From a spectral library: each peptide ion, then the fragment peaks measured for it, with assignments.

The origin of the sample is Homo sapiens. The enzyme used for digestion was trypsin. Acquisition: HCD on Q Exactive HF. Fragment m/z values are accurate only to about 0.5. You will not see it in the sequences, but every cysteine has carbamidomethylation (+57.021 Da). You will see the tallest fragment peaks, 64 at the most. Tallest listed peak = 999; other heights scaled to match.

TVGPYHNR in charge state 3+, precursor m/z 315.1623
127.07 451
128.14 205
129.13 516
130.11 200
136.09 203 immonium Y
141.16 112
143.11 191
147.21 125
155.11 350
157.15 83
158.13 108
159.11 227
167.11 155
171.38 83
173.11 999 a2
174.19 114
175.12 658 y1
187.13 129
195.15 125
197.44 104
201.17 94 b2
204.07 101
209.11 124
213.49 216
221.20 94
223.10 90
225.07 131
226.25 167
227.14 158
233.25 274
235.16 85
244.21 161
245.15 88
252.20 116
253.23 134
255.14 120
257.10 136
269.25 155
270.23 87
272.24 255
278.20 143
279.14 87
284.18 95
285.07 143
289.19 296 y2
290.36 94
295.05 241
297.06 218
298.15 123
299.15 80
300.32 112
301.21 195
344.08 93
357.33 141
370.28 140
387.29 187
392.42 80
409.22 193
426.24 730 y3
427.26 128 y3+i
572.27 85
589.35 625 y4
590.30 189 y4+i
686.40 83 y5
Match confidence: 95%